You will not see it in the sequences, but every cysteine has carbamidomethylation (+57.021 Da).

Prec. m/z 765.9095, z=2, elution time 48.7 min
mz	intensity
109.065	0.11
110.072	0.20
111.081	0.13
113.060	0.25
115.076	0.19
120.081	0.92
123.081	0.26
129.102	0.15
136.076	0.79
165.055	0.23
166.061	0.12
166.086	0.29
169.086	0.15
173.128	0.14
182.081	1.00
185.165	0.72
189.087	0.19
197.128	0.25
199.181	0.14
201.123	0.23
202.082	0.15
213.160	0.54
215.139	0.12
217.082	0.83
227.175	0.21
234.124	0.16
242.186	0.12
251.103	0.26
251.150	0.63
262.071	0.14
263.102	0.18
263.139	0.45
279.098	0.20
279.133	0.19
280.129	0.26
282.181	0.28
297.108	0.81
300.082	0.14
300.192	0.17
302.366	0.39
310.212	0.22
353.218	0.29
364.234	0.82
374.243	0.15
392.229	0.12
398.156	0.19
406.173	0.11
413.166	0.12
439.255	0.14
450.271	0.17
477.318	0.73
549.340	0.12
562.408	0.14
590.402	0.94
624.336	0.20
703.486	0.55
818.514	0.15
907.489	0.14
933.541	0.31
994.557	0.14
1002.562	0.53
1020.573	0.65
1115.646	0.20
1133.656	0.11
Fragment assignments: 182.081 (y1 +Y) | 297.108 (y2 +D) | 398.156 (y3 +T) | 251.150 (b2 +IH) | 364.234 (b3 +L) | 477.318 (b4 +L) | 590.402 (b5 +I) | 703.486 (b6 +I) | 818.514 (b7 +D) | 933.541 (b8 +D) | 1020.573 (b9 +S) | 1133.656 (b10 +L) | 279.098 (y2-H2O) | 1002.562 (b9-H2O) | 1115.646 (b10-H2O) | 562.408 (a5) | 173.128 (int SL-CO) | 189.087 (int TD-CO) | 197.128 (int LT-H2O) | 199.181 (int LL-CO) | 201.123 (int SL) | 215.139 (int LT) | 217.082 (int TD) | 227.175 (int LL) | 110.072 (imm H) | 136.076 (imm Y)
Peptide: IHLLIIDDSLTDY
Probability: 0.99
Also possible: none found
PTMs: none
Elemental formula: C70H111N15O23
Bond coverage: 11 of 12
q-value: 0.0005

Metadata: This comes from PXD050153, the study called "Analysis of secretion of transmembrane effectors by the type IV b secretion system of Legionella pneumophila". Sample origin: Legionella pneumophila. Proteolytic enzyme: trypsin. Data were collected with HCD fragmentation on Q Exactive.